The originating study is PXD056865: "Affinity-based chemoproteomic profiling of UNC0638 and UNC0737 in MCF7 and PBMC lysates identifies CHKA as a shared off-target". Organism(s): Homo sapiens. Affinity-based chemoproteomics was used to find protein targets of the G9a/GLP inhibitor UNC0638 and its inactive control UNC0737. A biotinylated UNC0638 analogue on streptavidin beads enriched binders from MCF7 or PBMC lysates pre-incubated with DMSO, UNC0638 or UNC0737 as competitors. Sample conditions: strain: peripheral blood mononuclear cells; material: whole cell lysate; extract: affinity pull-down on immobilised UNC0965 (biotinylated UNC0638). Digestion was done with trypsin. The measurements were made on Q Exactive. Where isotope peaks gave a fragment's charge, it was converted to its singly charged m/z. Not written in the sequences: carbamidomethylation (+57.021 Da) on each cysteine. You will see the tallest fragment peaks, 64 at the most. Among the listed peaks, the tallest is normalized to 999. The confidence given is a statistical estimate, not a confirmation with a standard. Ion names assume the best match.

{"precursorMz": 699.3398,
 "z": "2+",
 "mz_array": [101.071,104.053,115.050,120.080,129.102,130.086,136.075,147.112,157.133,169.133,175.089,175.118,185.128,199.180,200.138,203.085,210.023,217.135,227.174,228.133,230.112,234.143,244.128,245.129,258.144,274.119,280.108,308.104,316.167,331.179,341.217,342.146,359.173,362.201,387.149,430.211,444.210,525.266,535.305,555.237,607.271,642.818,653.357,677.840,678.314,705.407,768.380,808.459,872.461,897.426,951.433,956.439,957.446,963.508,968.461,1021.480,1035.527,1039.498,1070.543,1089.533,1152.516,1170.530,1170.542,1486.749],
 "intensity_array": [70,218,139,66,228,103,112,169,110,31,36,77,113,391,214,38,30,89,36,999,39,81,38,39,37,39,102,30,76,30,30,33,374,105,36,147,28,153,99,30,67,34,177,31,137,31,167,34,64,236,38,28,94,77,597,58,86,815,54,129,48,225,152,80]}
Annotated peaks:
m/z 228.133: b(2)
m/z 1039.498: y(9)
m/z 968.461: y(8)
m/z 359.173: b(3)
m/z 897.426: y(7)
m/z 129.102: y(1)-H2O
m/z 104.053: immonium M
m/z 200.138: a(2)
m/z 653.357: y(5)
m/z 147.112: y(1)
m/z 768.380: y(6)
m/z 525.266: y(4)
m/z 1170.542: y(10)
m/z 430.211: b(4)
m/z 115.050: b(1)
m/z 136.075: immonium Y
m/z 362.201: y(3)
m/z 130.086: y(1)-NH3
m/z 217.135: int(LM-CO)
m/z 316.167: int(LMA)
m/z 101.071: immonium Q
m/z 1021.480: y(9)-H2O
m/z 274.119: int(MAA)
m/z 245.129: int(LM)
m/z 244.128: int(DK)
m/z 951.433: y(8)-NH3
m/z 203.085: int(MA)
m/z 258.144: y(2)-NH3
m/z 387.149: int(AAED)
m/z 175.089: int(MA-CO)
m/z 331.179: a(3)
Match: [+43.0058]-ALMAAEDKYSQK
Confidence: 0.85
Runners-up: something unlisted, 0.15
Mods: carbamylation on the N-terminus
Calculated monoisotopic mass: 1396.6657 Da
Bond coverage: 10 of 11
Order taken from the database: S10-Q11